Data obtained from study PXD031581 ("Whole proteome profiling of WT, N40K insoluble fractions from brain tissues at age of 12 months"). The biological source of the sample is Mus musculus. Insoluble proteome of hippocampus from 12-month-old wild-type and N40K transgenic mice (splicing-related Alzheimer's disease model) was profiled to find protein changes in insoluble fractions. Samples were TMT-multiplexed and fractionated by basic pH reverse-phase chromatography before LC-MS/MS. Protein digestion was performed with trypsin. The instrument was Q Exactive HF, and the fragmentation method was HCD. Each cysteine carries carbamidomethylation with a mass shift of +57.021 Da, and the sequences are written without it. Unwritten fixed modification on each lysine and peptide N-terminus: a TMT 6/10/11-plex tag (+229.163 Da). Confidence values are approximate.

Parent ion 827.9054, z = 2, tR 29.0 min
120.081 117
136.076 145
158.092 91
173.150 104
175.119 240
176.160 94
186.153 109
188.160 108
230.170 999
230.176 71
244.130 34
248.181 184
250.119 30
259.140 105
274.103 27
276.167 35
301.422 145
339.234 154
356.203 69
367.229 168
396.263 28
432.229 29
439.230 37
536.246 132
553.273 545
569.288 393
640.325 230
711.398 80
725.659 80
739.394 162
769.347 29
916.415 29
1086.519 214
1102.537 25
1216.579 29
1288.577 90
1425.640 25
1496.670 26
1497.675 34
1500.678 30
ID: HSDAVFTDNYTR, 0.99
Modifications: only the fixed ones | Mass error: +0.8 ppm | Matched intensity: 77% | Bonds covered: 9 of 11 | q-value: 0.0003 | Measured neutral mass: 1653.796 Da
Fragment ions:
  120.08 immonium F
  136.08 immonium Y
  158.09 y1-NH3
  175.12 y1
  230.17 cleaved tag
  259.14 y2-NH3
  274.10 internal SDA
  276.17 y2
  339.23 a1
  367.23 b1
  439.23 y3
  536.25 y4-NH3
  553.27 y4
  569.29 b3
  640.33 b4
  711.40 a5
  739.39 b5
  769.35 y6
  916.42 y7
  1086.52 y9
  1102.54 b8
  1216.58 b9
  1288.58 y11